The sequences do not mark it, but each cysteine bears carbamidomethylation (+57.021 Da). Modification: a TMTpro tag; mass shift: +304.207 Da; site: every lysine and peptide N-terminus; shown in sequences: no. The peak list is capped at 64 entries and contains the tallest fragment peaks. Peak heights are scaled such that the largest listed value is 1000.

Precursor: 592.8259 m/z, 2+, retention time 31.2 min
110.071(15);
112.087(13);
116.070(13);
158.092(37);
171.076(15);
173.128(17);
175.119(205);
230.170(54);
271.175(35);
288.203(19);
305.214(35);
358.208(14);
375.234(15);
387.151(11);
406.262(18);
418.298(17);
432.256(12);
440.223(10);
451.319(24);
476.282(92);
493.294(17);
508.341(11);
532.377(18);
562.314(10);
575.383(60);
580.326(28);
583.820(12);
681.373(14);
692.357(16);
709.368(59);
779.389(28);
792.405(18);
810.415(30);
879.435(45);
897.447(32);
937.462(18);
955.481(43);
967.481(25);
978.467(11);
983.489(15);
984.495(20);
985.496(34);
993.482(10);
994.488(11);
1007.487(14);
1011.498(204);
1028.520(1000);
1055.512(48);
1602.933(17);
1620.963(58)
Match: TSSETSIR
Reliability: 99%
Not ruled out: none found
Calculated monoisotopic mass: 1183.6369 Da; Precursor mass error: +0.3 ppm; Bonds covered: 7 of 7; Precursor neutral mass: 1183.637 Da; Order not shown by the fragments: none
Peak labels: Imm-R-NH3 112.09, y1-NH3 158.09, y1 175.12, y2-NH3 271.18, y2 288.20, cleaved tag 305.21, y3-NH3 358.21, y3 375.23, b1 406.26, y4 476.28, b2 493.29, b3-H2O 562.31, b3 580.33, p-H2O²⁺ 583.82, a4 681.37, y6 692.36, b4 709.37, y7 779.39, b5-H2O 792.41, b5 810.42, b6-H2O 879.44, b6 897.45

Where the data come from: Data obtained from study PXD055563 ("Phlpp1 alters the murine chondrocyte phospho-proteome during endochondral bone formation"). Sample organism: Mus musculus. The proteins had been digested by trypsin. Mass spectrometer used: Orbitrap Fusion Lumos.